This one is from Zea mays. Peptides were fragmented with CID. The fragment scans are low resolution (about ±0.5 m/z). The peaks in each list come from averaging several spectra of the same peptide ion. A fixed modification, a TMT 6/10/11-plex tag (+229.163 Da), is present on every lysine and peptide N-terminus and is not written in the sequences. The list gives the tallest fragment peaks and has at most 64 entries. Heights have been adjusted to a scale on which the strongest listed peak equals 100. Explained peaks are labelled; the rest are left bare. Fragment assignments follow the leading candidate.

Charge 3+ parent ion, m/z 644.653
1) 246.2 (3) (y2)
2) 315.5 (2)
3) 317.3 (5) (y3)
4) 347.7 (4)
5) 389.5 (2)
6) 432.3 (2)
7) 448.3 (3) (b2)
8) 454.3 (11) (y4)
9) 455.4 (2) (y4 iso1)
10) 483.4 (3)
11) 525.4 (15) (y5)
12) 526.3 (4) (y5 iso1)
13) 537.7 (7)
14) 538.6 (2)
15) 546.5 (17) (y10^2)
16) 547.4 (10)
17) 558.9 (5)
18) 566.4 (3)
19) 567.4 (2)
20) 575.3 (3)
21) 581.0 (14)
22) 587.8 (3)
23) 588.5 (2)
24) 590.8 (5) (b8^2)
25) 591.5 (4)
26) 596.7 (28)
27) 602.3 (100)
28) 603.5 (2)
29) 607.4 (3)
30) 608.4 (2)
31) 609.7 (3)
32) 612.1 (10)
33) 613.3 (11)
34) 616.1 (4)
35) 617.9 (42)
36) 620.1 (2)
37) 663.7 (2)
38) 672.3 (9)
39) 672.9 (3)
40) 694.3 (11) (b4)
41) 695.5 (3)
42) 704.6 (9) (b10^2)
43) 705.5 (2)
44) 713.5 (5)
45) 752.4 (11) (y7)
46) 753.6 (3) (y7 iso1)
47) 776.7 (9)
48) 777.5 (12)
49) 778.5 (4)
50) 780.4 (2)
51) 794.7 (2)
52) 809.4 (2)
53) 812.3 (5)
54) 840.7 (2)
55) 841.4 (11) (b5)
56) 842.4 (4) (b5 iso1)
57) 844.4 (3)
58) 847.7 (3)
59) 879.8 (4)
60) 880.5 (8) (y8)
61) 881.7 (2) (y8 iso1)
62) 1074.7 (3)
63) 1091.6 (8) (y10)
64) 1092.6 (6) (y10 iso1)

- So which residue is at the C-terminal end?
  Arginine (R)

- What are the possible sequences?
  1) AM(ox)VM(ox)M(ox)PNQNLAHAAR, probability 99%

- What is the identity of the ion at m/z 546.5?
  That's y10^2 at m/z 546.5, in other words the last 10 residues (PNQNLAHAAR), charge 2+.